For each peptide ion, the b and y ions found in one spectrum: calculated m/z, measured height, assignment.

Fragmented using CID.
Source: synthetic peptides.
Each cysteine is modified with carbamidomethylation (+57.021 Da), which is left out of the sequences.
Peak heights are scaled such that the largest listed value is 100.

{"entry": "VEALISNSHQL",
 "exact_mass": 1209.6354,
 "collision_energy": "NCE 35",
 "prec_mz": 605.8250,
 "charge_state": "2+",
 "peakList": [[229.118, 21, "b2"], [260.160, 2, "y2"], [300.155, 31, "b3"], [397.219, 9, "y3"], [399.709, 2, "y7++"], [413.239, 37, "b4"], [456.251, 2, "y8++"], [484.251, 15, "y4"], [491.769, 10, "y9++"], [526.324, 49, "b5"], [540.278, 22, "b10++"], [556.291, 3, "y10++"], [598.294, 22, "y5"], [613.356, 1, "b6"], [685.326, 100, "y6"], [727.398, 5, "b7"], [798.410, 65, "y7"], [814.430, 3, "b8"], [911.495, 15, "y8"], [951.489, 4, "b9"], [982.532, 33, "y9"], [1079.548, 1, "b10"]]}

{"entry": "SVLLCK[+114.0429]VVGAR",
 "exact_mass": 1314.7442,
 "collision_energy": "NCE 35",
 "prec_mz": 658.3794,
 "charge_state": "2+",
 "peakList": [[187.108, 1, "b2"], [246.156, 7, "y2"], [300.192, 22, "b3"], [303.178, 53, "y3"], [372.230, 2, "y6++"], [402.246, 35, "y4"], [413.276, 10, "b4"], [452.245, 20, "y7++"], [457.760, 3, "b7++"], [501.314, 24, "y5"], [507.294, 1, "b8++"], [508.787, 53, "y8++"], [565.329, 100, "y9++"], [571.324, 3, "b10++"], [573.307, 8, "b5"], [614.863, 7, "y10++"], [743.452, 27, "y6"], [815.444, 11, "b6"], [903.483, 64, "y7"], [914.513, 17, "b7"], [1013.581, 45, "b8"], [1016.567, 27, "y8"], [1070.603, 9, "b9"], [1129.651, 9, "y9"], [1141.640, 16, "b10"]]}

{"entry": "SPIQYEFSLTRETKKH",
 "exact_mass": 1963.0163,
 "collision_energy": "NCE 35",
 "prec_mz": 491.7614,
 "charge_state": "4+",
 "peakList": [[156.077, 16, "y1"], [185.092, 7, "b2"], [257.161, 11, "y4++"], [284.172, 3, "y2"], [298.176, 6, "b3"], [338.201, 4, "y8+++"], [367.212, 22, "y9+++"], [399.733, 3, "y6++"], [412.267, 1, "y3"], [416.235, 55, "y10+++"], [426.235, 19, "b4"], [450.257, 28, "y7++"], [459.249, 6, "y11+++"], [506.799, 43, "y8++"], [513.604, 32, "y12+++"], [550.315, 100, "y9++"], [556.290, 33, "y13+++"], [560.958, 3, "b14+++"], [589.298, 33, "b5"], [593.984, 100, "y14+++"], [603.656, 47, "b15+++"], [623.849, 77, "y10++"], [626.335, 17, "y15+++"], [661.841, 2, "b11++"], [688.370, 17, "y11++"], [718.341, 42, "b6"], [726.362, 20, "b12++"], [769.902, 27, "y12++"], [833.931, 4, "y13++"], [840.933, 1, "b14++"], [865.409, 6, "b7"], [952.441, 2, "b8"]]}

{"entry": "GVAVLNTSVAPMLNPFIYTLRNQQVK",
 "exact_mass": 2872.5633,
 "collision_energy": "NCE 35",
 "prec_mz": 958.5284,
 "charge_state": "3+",
 "peakList": [[327.203, 3, "b4"], [440.287, 5, "b5"], [554.330, 2, "b6"], [655.377, 2, "b7"], [742.409, 5, "b8"], [753.925, 1, "y12++"], [772.442, 2, "y6"], [810.946, 3, "y13++"], [841.478, 10, "b9"], [867.489, 3, "y14++"], [885.526, 3, "y7"], [912.515, 19, "b10"], [933.009, 4, "y15++"], [981.535, 98, "y16++"], [986.574, 3, "y8"], [1009.568, 1, "b11"], [1017.054, 100, "y17++"], [1066.588, 40, "y18++"], [1110.104, 9, "y19++"], [1129.622, 3, "b21++"], [1140.608, 2, "b12"], [1149.637, 5, "y9"], [1160.628, 22, "y20++"], [1186.643, 3, "b22++"], [1217.649, 28, "y21++"], [1274.191, 5, "y22++"], [1323.725, 3, "y23++"], [1359.244, 2, "y24++"], [1364.236, 2, "b25++"]]}

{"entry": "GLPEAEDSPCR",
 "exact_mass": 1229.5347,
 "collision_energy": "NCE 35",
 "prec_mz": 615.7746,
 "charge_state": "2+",
 "peakList": [[432.202, 5, "y3"], [468.245, 2, "b5"], [519.234, 4, "y4"], [530.722, 100, "y9++"], [597.288, 3, "b6"], [634.261, 3, "y5"], [712.315, 2, "b7"], [763.304, 4, "y6"], [799.347, 3, "b8"], [834.341, 3, "y7"], [1060.436, 3, "y9"]]}

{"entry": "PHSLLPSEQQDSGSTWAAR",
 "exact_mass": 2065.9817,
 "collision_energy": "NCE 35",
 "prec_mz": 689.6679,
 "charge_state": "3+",
 "peakList": [[235.119, 3, "b2"], [246.156, 4, "y2"], [302.664, 1, "y5++"], [317.193, 10, "y3"], [322.151, 2, "b3"], [366.706, 2, "b7++"], [418.206, 2, "y8++"], [431.227, 3, "b8++"], [435.235, 6, "b4"], [495.256, 8, "b9++"], [503.272, 19, "y4"], [539.749, 7, "y10++"], [548.319, 64, "b5"], [559.285, 24, "b10++"], [603.779, 7, "y11++"], [604.320, 20, "y5"], [616.799, 36, "b11++"], [645.372, 6, "b6"], [660.315, 26, "b12++"], [668.300, 10, "y12++"], [711.816, 2, "y13++"], [732.404, 12, "b7"], [748.374, 29, "y7"], [760.342, 100, "y14++"], [782.866, 7, "b15++"], [816.884, 8, "y15++"], [835.406, 26, "y8"], [861.446, 13, "b8"], [875.905, 3, "b16++"], [911.424, 11, "b17++"], [916.942, 4, "y17++"], [946.942, 7, "b18++"], [950.433, 27, "y9"], [985.472, 6, "y18++"], [989.505, 8, "b9"], [1078.491, 9, "y10"], [1117.564, 2, "b10"], [1206.550, 1, "y11"], [1232.591, 1, "b11"]]}

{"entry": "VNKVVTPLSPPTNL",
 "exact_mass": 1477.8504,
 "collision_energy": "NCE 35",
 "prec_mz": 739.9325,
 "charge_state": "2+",
 "peakList": [[342.214, 3, "b3"], [441.282, 8, "b4"], [444.245, 3, "y4"], [469.787, 2, "b9++"], [540.350, 34, "b5"], [541.298, 86, "y5"], [566.840, 1, "b11++"], [617.364, 2, "b12++"], [628.330, 25, "y6"], [633.377, 3, "y12++"], [641.398, 69, "b6"], [674.385, 11, "b13++"], [690.398, 2, "y13++"], [838.467, 100, "y8"], [851.535, 21, "b8"], [938.567, 66, "b9"], [939.515, 83, "y9"], [1035.620, 1, "b10"], [1038.583, 7, "y10"], [1132.672, 1, "b11"], [1137.651, 6, "y11"], [1233.720, 3, "b12"], [1265.746, 1, "y12"]]}

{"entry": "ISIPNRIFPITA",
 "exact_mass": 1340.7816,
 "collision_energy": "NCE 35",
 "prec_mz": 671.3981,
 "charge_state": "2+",
 "peakList": [[191.103, 2, "y2"], [401.239, 46, "y4"], [471.282, 1, "b8++"], [514.798, 39, "y9++"], [519.808, 9, "b9++"], [548.308, 15, "y5"], [571.340, 12, "y10++"], [576.350, 18, "b10++"], [614.856, 2, "y11++"], [626.874, 38, "b11++"], [661.392, 3, "y6"], [681.404, 2, "b6"], [794.488, 18, "b7"], [941.557, 100, "b8"], [1028.589, 39, "y9"], [1038.609, 1, "b9"], [1141.673, 2, "y10"], [1151.693, 27, "b10"]]}

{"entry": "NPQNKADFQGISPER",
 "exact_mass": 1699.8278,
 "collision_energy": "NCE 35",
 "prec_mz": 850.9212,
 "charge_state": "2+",
 "peakList": [[340.162, 5, "b3"], [401.214, 2, "y3"], [454.204, 4, "b4"], [488.246, 4, "y4"], [560.275, 18, "y10++"], [582.299, 5, "b5"], [624.323, 2, "y11++"], [681.344, 13, "y12++"], [699.344, 1, "b13++"], [745.373, 32, "y13++"], [763.865, 2, "b14++"], [768.363, 2, "b7"], [786.410, 11, "y7"], [793.900, 100, "y14++"], [915.432, 2, "b8"], [1119.543, 42, "y10"], [1213.596, 2, "b11"], [1247.638, 18, "y11"], [1361.681, 31, "y12"], [1489.739, 3, "y13"]]}

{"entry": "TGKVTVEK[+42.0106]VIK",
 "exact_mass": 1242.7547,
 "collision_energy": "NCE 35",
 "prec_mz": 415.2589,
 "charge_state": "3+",
 "peakList": [[130.602, 2, "y2++"], [147.113, 30, "y1"], [159.076, 5, "b2"], [180.136, 2, "y3++"], [244.147, 9, "b5++"], [260.197, 35, "y2"], [265.189, 10, "y4++"], [287.171, 9, "b3"], [293.682, 19, "b6++"], [329.710, 29, "y5++"], [358.203, 38, "b7++"], [359.265, 31, "y3"], [379.245, 23, "y6++"], [386.240, 64, "b4"], [429.768, 4, "y7++"], [443.256, 26, "b8++"], [479.303, 11, "y8++"], [487.287, 34, "b5"], [492.790, 33, "b9++"], [529.371, 68, "y4"], [543.350, 39, "y9++"], [549.332, 34, "b10++"], [571.861, 79, "y10++"], [586.356, 37, "b6"], [658.413, 100, "y5"], [715.398, 7, "b7"], [757.482, 5, "y6"], [885.504, 6, "b8"], [984.572, 6, "b9"]]}

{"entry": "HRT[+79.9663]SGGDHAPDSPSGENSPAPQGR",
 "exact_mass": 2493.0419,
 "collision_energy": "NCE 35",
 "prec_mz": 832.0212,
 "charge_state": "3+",
 "peakList": [[281.610, 1, "b4++"], [294.167, 8, "b2"], [310.121, 1, "b5++"], [313.174, 4, "y6++"], [360.199, 3, "y3"], [457.252, 25, "y4"], [464.675, 15, "b8++"], [475.181, 4, "b3"], [478.233, 2, "y9++"], [500.193, 27, "b9++"], [506.744, 3, "y10++"], [528.289, 9, "y5"], [550.260, 4, "y11++"], [562.213, 2, "b4"], [598.786, 22, "y12++"], [606.233, 47, "b11++"], [625.342, 40, "y6"], [642.302, 20, "y13++"], [649.749, 8, "b12++"], [676.256, 10, "b6"], [698.276, 5, "b13++"], [699.816, 3, "y14++"], [712.374, 23, "y7"], [741.792, 15, "b14++"], [748.342, 74, "y15++"], [770.302, 8, "b15++"], [783.861, 100, "y16++"], [791.283, 44, "b7"], [826.417, 5, "y8"], [852.390, 22, "y17++"], [891.845, 6, "b17++"], [909.904, 7, "y18++"], [928.342, 15, "b8"], [935.361, 16, "b18++"], [938.414, 6, "y19++"], [955.459, 9, "y9"], [966.925, 5, "y20++"], [983.887, 5, "b19++"], [999.379, 29, "b9"], [1010.441, 6, "y21++"], [1012.481, 12, "y10"], [1019.406, 13, "b20++"], [1067.932, 1, "b21++"], [1096.432, 1, "b10"], [1099.513, 4, "y11"], [1100.948, 6, "y22++"], [1131.962, 7, "b22++"], [1160.472, 11, "b23++"], [1178.999, 2, "y23++"], [1196.565, 24, "y12"], [1211.459, 4, "b11"], [1283.597, 35, "y13"], [1398.624, 1, "y14"], [1495.677, 20, "y15"], [1566.714, 1, "y16"]]}